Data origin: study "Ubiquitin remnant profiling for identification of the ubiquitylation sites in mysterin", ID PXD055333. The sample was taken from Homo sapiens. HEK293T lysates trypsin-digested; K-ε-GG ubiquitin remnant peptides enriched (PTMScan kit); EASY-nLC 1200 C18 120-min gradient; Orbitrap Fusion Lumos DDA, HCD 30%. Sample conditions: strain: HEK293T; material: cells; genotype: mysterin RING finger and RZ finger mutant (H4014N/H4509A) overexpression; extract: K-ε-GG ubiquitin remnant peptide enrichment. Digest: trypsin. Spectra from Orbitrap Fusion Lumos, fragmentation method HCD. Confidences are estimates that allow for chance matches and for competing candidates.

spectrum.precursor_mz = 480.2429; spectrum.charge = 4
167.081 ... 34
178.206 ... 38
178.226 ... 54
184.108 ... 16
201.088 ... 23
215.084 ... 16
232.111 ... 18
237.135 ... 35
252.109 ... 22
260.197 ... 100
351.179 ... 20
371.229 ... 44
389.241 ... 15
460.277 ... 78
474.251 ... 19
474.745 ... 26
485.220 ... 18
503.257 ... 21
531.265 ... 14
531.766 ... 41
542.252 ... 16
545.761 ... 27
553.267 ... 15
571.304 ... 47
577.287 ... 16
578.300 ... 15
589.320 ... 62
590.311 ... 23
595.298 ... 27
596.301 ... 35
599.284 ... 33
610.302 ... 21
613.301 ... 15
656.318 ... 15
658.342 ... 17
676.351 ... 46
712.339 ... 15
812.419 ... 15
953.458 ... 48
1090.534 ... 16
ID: QMK(gg)NIVHNYSEAEIK [0.99]
Modifications: a diglycine remnant of ubiquitin on K3; Chemical formula: C82H132N24O27S; Calculated mass: 1916.9414 Da; Organism: Homo sapiens; Order not shown by the fragments: Q1-I5, N8-Y9, I14-K15
Peak annotations: 260.197 = y2+, 389.241 = y3+, 460.277 = y4+, 589.320 = y5+, 676.351 = y6+, 953.458 = y8+, 545.761 = y9++, 595.298 = y10++, 371.229 = y3-H2O+, 571.304 = y5-H2O+, 658.342 = y6-H2O+, 485.220 = b3-NH3+, 712.339 = b5-NH3+, 474.745 = b7-NH3++, 531.265 = b8-H2O++, 531.766 = b8-NH3++, 613.301 = b9-NH3++, 656.318 = b10-H2O++, 232.111 = a2+, 474.251 = a3+, 201.088 = internal EA, 237.135 = internal VH, 252.109 = internal HN, 351.179 = internal VHN